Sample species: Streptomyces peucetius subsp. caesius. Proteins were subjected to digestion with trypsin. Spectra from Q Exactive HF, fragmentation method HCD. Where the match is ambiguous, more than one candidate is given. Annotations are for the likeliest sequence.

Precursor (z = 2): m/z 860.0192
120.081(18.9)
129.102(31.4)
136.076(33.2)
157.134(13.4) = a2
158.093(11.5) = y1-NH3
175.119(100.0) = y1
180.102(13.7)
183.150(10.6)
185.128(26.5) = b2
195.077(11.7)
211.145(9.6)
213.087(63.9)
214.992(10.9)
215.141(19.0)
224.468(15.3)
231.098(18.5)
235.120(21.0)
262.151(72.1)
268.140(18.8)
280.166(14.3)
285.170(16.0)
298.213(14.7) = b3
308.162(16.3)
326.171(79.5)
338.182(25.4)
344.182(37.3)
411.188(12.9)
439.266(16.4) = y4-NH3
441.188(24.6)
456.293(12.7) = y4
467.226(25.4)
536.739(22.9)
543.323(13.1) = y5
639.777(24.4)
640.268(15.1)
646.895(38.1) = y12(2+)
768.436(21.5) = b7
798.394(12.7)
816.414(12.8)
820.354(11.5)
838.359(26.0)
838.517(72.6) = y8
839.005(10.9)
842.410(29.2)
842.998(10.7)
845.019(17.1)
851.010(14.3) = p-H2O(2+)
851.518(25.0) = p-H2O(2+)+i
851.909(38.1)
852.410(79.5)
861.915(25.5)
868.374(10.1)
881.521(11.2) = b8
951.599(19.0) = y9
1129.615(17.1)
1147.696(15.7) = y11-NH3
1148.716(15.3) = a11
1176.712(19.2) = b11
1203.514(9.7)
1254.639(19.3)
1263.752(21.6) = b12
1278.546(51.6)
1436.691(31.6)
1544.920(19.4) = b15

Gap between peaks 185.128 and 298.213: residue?
Subtraction gives 113.085, which matches the residue mass of leucine or isoleucine (L/I) (113.084).

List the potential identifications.
ALLEQGRIPVVSPIAR
How sure: 99%

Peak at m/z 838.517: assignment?
The annotation at m/z 838.517 is y8, which stands for the last 8 residues (PVVSPIAR), charge 1+.